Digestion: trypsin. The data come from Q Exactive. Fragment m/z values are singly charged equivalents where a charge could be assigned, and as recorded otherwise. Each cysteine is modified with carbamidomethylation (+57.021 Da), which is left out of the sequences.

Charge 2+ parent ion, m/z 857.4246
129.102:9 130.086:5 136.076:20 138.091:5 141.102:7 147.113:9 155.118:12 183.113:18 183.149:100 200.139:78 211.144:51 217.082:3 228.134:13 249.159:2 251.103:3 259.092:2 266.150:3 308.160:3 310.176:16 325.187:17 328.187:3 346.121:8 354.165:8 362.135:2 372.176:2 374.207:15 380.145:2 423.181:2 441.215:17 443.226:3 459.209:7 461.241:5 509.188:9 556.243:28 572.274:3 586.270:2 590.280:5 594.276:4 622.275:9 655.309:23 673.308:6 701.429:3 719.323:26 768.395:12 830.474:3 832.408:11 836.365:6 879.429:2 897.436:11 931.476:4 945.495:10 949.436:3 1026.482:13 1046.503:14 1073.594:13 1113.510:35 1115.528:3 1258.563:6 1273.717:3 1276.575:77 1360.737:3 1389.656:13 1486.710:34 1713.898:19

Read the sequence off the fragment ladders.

For precursor m/z 857.4246 and charge 2+: neutral mass 1712.835 Da.

Reading the y ions from the C-terminus, with water plus a proton (19.018) as the start:
y1 147.113: +128.095 = K
y2 310.176: +163.063 = Y
y3 441.215: +131.039 = M
y4 556.243: +115.028 = D
y5 655.309: +99.066 = V
y6 768.395: +113.086 = L/I
y7 897.436: +129.041 = E
y8 1026.482: +129.046 = E
y9 1113.510: +87.028 = S
y10 1276.575: +163.065 = Y
y11 1389.656: +113.081 = L/I
y12 1486.710: +97.054 = P
Step from the last y ion to MH+: 227.13 = possibly A + R, or L/I + N, or Q + V (order not shown)

b fragments, read from the N-terminus, starting with one proton (1.007):
b2 228.134: +227.127 = possibly A + R, or L/I + N, or Q + V (order not shown)
b3 325.187: +97.053 = P

What the steps support is [227.127]PLYSEELVDMYK; they leave the rest open. Leu and Ile weigh the same, so both are written L.

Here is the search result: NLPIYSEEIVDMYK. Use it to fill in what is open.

NL weighs 227.127, for the gap of 227.127.
Calculated mass 1712.833 Da; observed 1712.835 Da.

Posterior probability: 99%
Fragment assignments:
ion	m/z
y1-H2O	129.102
y1-NH3	130.086
imm(Y)	136.076
y1	147.113
int(LP-CO)	183.149
a2	200.139
int(LP)	211.144
int(SE)	217.082
b2	228.134
int(YS)	251.103
int(EE)	259.092
b3-NH3	308.160
y2	310.176
b3	325.187
int(IVD)	328.187
int(SEE)	346.121
int(EEI-H2O)	354.165
int(YSE-H2O)	362.135
int(EEI)	372.176
int(PIY)	374.207
int(YSE)	380.145
y3	441.215
int(SEEI)	459.209
int(PIYS)	461.241
int(YSEE)	509.188
y4	556.243
int(PIYSE)	590.280
y5	655.309
int(PIYSEE)	719.323
y6	768.395
y7-H2O	879.429
y7	897.436
y8	1026.482
y9	1113.510
y10-H2O	1258.563
y10	1276.575
y11	1389.656
y12	1486.710